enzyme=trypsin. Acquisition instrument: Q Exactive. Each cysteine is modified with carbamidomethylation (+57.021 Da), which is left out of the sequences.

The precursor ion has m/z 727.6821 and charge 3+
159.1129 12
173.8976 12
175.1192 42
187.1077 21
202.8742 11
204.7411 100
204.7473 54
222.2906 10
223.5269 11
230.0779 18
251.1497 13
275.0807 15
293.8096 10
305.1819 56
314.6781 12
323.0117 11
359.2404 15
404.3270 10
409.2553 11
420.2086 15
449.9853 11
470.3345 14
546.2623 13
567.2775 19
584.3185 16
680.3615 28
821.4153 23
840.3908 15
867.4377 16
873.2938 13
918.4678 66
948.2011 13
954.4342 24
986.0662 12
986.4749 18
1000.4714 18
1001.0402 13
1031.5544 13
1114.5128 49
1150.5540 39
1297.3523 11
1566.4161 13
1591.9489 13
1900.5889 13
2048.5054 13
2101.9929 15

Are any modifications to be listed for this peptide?
No modification to report.

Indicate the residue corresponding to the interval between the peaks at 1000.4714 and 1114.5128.
The match is asparagine (N): gap 114.0414, residue mass 114.0429.

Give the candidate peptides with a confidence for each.
SVLHFDSVDNINCLFDGTK - 0.99

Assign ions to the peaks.
159.1129 a2, 187.1077 b2, 305.1819 y3, 420.2086 y4, 567.2775 y5, 584.3185 b5, 680.3615 y6, 840.3908 y7, 867.4377 b8-H2O, 954.4342 y8, 1000.4714 b9, 1114.5128 b10

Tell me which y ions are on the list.
y3, y4, y5, y6, y7 and y8.